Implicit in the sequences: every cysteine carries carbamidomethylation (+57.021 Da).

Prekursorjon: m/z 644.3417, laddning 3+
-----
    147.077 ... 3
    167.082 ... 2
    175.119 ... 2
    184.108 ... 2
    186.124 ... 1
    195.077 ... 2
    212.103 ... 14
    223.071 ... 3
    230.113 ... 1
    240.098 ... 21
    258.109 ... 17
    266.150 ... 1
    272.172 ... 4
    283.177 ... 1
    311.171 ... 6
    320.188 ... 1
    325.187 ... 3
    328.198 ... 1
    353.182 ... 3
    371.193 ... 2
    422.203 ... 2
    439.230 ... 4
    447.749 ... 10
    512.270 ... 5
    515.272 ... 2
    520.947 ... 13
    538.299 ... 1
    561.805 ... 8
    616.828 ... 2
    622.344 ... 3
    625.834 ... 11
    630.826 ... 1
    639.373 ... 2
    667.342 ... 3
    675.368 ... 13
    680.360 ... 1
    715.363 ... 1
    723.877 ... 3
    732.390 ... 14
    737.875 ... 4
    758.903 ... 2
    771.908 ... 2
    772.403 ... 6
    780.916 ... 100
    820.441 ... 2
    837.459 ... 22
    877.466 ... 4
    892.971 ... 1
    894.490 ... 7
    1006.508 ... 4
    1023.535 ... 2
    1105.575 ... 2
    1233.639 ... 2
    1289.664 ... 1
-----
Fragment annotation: 175.119 [y(1) +R], 272.172 [y(2) +P], 639.373 [y(5) +PNR], 320.188 [y(5)^2], 894.490 [y(8) +GPT], 447.749 [y(8)^2], 1023.535 [y(9) +E], 512.270 [y(9)^2], 561.805 [y(10)^2 +V], 625.834 [y(11)^2 +Q], 675.368 [y(12)^2 +V], 732.390 [y(13)^2 +N], 780.916 [y(14)^2 +P], 520.947 [y(14)^3], 258.109 [b(2) +EQ], 371.193 [b(3) +L], 622.344 [y(5)-NH3], 820.441 [y(7)-NH3], 877.466 [y(8)-NH3], 1006.508 [y(9)-NH3], 1105.575 [y(10)-NH3], 1233.639 [y(11)-NH3], 616.828 [y(11)-H2O^2], 723.877 [y(13)-NH3^2], 771.908 [y(14)-H2O^2], 772.403 [y(14)-NH3^2], 892.971 [y(16)-NH3^2], 240.098 [b(2)-H2O], 353.182 [b(3)-H2O], 230.113 [a(2)], 184.108 [internal-PN-CO], 212.103 [internal-PN], 311.171 [internal-PNV], 325.187 [internal-LPN], 439.230 [internal-PNVQ], 538.299 [internal-PNVQV], 667.342 [internal-PNVQVE]
Best candidate: EQLPNVQVEGPTPNRPR
Confidence in the match: 99%
Modified residues: none | Elemental formula: C82H135N27O27 | Precursor error: +0.6 ppm | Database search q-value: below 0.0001 | Taxon: Mus musculus | Order not shown by the fragments: E1-Q2, G10-T12, P13-R15

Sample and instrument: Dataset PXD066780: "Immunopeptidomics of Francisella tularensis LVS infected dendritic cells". Which protease was used? None; the peptides were measured undigested. Acquisition instrument: Q Exactive.